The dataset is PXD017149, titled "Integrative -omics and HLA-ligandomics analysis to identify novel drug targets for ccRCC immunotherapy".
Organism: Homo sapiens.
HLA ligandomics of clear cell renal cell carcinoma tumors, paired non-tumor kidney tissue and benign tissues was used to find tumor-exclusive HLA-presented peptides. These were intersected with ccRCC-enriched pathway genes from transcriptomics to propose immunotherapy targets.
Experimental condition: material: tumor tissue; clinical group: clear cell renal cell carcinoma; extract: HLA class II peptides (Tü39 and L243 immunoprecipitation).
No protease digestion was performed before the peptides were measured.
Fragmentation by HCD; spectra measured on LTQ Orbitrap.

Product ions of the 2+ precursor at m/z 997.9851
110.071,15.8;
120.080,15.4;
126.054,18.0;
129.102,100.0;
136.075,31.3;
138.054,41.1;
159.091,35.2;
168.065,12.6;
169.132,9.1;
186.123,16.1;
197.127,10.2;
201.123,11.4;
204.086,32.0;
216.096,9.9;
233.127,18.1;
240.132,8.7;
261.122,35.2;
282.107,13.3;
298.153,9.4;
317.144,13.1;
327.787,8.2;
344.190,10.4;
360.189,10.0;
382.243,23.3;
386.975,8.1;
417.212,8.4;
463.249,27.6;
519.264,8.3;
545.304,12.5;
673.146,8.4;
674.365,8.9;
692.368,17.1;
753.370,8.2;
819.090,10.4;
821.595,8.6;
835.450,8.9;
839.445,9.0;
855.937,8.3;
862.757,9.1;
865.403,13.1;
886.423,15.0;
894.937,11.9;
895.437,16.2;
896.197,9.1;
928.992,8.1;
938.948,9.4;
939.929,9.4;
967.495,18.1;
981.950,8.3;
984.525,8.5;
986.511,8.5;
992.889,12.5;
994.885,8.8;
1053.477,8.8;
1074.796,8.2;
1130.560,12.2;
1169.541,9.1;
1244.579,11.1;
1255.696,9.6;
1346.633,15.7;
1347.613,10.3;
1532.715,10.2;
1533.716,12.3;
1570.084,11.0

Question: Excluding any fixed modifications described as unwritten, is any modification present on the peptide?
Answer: Negative.

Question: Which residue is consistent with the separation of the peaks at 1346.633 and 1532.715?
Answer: Observed 186.082, residue mass 186.079, matched to tryptophan (W).

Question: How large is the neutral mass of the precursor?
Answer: The neutral mass is 1993.956 Da, from (m/z − 1.00728) × 2.

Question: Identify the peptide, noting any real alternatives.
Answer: YPVGKFFQYDTWKQST
Confidence in the match: 0.99
Also possible: none close

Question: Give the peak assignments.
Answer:
120.080 → imm. F
136.075 → imm. Y
159.091 → imm. W
233.127 → a2
261.122 → b2
317.144 → y3-H2O
344.190 → internal-KQS
360.189 → b3
382.243 → internal-PVGK
417.212 → b4
463.249 → y4
545.304 → b5
674.365 → b6-H2O
692.368 → b6
839.445 → b7
865.403 → y7
886.423 → b14-NH3^2
894.937 → b14^2
895.437 → b14^2 isotope
967.495 → b8
1130.560 → b9
1346.633 → b11
1532.715 → b12
1533.716 → b12 isotope

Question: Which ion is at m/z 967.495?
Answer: The ion observed at m/z 967.495 is b8. It represents the first 8 residues (YPVGKFFQ), charge 1+.

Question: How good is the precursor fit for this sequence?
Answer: m/z calculated: 997.9860. Resulting error: -0.9 ppm.

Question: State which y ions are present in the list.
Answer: y4 and y7.